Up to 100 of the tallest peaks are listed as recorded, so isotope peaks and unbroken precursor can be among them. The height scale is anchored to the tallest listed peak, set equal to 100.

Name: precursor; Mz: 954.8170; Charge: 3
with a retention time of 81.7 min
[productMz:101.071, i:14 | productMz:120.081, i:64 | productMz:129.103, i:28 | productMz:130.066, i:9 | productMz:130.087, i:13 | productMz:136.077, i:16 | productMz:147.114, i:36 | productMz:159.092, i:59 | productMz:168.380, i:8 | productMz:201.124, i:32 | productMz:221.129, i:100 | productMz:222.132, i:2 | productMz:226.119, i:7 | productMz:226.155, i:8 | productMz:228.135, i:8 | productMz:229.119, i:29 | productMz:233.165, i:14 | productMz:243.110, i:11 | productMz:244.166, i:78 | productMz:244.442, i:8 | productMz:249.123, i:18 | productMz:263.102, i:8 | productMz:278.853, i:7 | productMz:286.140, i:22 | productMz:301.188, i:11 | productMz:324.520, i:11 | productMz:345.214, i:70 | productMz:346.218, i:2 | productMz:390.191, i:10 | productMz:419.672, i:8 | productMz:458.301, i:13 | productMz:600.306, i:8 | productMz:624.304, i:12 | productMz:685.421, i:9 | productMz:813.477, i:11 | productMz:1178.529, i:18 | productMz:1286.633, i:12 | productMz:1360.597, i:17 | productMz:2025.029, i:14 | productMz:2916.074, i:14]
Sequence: TFNPTAHFFDLSQEEWVQNLITPK
Confidence in the match: 90%
Alternative assignments: none close
Modified residues: none
Calculated monoisotopic mass: 2861.4024 Da
Error: +9.3 ppm
Explained intensity: 75%
Bond coverage: 8 of 23
From protein: ABC transporter, solute-binding protein (FUT82_12855, A0A0B7H1U7)
Peak assignments: 101.071 imm Q | 120.081 imm F | 129.103 y1-H2O | 130.087 y1-NH3 | 147.114 y1 | 159.092 imm W | 201.124 internal LS | 221.129 a2 | 222.132 a2 isotope | 226.155 y2-H2O | 228.135 internal VQ | 229.119 internal DL | 243.110 internal QN | 244.166 y2 | 249.123 b2 | 263.102 internal FD | 345.214 y3 | 346.218 y3 isotope | 458.301 y4 | 685.421 y6 | 813.477 y7 | 1178.529 b10

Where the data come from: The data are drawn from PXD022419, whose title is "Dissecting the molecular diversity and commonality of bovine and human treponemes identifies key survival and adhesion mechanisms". Peptides were generated by digestion with trypsin. The spectra were recorded on Q Exactive.